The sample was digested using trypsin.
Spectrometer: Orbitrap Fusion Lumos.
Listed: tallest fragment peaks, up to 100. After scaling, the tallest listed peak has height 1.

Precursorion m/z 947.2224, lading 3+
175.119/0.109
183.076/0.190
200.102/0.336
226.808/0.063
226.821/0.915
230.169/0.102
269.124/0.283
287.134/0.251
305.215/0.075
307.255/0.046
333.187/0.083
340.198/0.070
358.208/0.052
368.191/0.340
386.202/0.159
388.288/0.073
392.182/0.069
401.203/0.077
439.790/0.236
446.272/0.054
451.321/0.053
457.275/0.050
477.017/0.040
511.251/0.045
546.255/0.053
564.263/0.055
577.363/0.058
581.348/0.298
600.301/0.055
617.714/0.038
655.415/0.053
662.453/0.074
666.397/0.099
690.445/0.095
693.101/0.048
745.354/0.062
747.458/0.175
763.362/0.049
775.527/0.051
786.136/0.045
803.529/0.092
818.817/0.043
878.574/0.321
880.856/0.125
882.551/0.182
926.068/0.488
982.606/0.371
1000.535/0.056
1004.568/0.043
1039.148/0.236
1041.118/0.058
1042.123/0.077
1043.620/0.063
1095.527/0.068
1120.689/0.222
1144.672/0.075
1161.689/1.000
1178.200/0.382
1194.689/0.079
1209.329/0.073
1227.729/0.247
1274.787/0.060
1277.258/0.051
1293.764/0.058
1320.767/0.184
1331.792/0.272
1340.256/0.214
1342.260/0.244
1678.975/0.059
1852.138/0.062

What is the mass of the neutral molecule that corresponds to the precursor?
2838.645 Da. Working: subtract the proton mass 1.00728 from the m/z, then multiply by 3.

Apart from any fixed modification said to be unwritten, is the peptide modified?
Yes (a TMTpro tag on K11 and a TMTpro tag on K17).

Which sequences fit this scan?
AQSVVDYLISK(tmtpro)GIPADK(tmtpro)ISAR (confidence 99%)

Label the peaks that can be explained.
175.119 y1, 333.187 y3, 446.272 y4, 878.574 y5, 439.790 y5 2+, 1161.689 y8, 581.348 y8 2+, 1274.787 y9, 1331.792 y10, 666.397 y10 2+, 882.551 y11 2+, 926.068 y12 2+, 982.606 y13 2+, 1039.148 y14 2+, 1120.689 y15 2+, 1178.200 y16 2+, 1227.729 y17 2+, 1277.258 y18 2+, 1320.767 y19 2+, 880.856 y19 3+, 200.102 b2, 287.134 b3, 386.202 b4, 600.301 b6, 763.362 b7, 1678.975 b13, 1144.672 y8-NH3, 183.076 b2-NH3, 269.124 b3-H2O, 368.191 b4-H2O, 745.354 b7-H2O, 358.208 a4, 392.182 internal DYL, 401.203 internal SVVD, 577.363 internal SK(tmtpro)G, 690.445 internal ISK(tmtpro)G, 305.215 tag ion